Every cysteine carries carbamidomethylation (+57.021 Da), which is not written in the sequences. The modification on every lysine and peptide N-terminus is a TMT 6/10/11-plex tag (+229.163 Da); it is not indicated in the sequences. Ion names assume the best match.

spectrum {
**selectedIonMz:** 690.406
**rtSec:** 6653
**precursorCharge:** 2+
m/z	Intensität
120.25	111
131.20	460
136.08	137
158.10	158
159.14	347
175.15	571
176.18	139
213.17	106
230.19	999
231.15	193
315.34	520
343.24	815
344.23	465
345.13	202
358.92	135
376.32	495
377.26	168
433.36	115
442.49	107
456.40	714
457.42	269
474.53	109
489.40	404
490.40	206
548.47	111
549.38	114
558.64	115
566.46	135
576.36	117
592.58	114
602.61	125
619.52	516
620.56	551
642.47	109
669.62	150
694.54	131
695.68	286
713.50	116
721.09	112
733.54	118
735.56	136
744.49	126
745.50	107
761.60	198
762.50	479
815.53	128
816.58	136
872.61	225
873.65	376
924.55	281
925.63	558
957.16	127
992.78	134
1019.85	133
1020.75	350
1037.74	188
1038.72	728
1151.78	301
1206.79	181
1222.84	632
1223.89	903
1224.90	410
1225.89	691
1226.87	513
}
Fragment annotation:
120.25 Imm-F
136.08 Imm-Y
158.10 y1-NH3
159.14 Imm-W
175.15 y1
315.34 a1
343.24 b1 or y2-H2O
456.40 b2
457.42 b2 13C
619.52 b3
761.60 y6
815.53 b5
872.61 b6
924.55 y7
1037.74 y8
Possible sequences: {"LIYPVGFWR": "99%"}
Mods: only the fixed ones
Formula: C67[13C]4H103N14[15N]O13
Calculated mass: 1378.7964 Da
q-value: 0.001
Protein: Endonuclease III-like protein 1 (NTHL1, P78549)
Position in protein: 167-175
Order not fixed by the main ion series: P4-V5, F7-W8

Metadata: The sample was obtained from Homo sapiens. Peptides were produced with trypsin as the protease. Fragmentation was carried out by HCD, with Orbitrap Fusion as the instrument. Expect fragment mass errors of up to 0.5 m/z.